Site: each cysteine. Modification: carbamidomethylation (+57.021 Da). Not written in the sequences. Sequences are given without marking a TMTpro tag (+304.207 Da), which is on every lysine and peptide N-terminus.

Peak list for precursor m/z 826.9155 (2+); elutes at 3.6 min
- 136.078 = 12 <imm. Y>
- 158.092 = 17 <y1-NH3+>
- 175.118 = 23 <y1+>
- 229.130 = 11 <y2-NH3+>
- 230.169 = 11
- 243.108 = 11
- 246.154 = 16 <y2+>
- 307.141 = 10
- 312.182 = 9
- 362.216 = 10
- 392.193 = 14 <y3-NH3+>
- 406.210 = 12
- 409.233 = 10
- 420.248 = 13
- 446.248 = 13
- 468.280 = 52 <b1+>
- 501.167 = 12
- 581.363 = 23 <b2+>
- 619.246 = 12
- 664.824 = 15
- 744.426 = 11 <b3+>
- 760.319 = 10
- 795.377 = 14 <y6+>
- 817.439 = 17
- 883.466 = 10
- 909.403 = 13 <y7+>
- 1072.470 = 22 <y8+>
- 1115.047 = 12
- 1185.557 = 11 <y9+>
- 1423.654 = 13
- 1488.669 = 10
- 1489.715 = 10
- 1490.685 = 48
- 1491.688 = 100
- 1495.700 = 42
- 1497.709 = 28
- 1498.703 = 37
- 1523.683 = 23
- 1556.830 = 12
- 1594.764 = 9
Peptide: YIYNQEEYAR
P(correct): 99%
Mods: only the fixed ones | Elemental formula: C69[13C]7H110N16[15N]2O23 | Theoretical neutral mass: 1651.8167 Da | Precursor error: -0.1 ppm | Share of listed intensity explained: 32% | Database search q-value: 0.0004 | Taxon: Homo sapiens

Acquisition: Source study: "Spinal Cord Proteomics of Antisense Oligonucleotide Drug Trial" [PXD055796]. The material is from Homo sapiens. Sample details: run type: fraction series; material: spinal cord tissue; extract: high-pH reversed-phase peptide fraction; fraction: 60. The peptides result from digestion with trypsin. Spectra were recorded on Orbitrap Astral using HCD fragmentation.